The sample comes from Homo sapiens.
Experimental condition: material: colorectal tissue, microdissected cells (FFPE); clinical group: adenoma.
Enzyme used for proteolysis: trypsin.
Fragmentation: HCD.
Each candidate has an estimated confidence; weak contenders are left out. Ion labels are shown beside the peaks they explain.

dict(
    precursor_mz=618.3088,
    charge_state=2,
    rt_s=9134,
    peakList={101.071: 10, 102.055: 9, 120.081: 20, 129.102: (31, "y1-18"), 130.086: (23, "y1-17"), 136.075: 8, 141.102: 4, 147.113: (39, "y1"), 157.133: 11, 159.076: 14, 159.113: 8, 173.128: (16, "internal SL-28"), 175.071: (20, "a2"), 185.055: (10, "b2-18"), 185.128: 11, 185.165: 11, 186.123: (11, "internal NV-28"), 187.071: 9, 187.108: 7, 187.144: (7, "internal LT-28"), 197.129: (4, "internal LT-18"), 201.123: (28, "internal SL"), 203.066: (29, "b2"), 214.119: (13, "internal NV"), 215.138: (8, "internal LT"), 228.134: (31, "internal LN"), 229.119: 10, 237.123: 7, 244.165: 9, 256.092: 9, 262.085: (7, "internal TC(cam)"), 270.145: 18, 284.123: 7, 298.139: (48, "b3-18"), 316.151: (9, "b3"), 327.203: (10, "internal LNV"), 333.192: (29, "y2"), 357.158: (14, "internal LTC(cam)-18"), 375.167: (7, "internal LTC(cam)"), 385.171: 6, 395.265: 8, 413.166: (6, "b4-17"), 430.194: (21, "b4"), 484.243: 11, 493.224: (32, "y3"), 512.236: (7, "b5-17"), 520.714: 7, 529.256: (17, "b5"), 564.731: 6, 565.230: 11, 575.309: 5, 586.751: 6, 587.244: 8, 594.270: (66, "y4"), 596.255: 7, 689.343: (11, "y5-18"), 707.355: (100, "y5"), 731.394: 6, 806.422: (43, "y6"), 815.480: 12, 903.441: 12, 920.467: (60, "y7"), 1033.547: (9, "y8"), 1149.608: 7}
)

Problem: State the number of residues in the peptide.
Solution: It contains 10 residues.

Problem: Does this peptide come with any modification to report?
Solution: Yes. To report: carbamidomethylation on C8.

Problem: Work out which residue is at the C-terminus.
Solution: Lysine, K.

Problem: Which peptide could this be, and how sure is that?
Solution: DSLNVLTC(cam)WK, probability 99%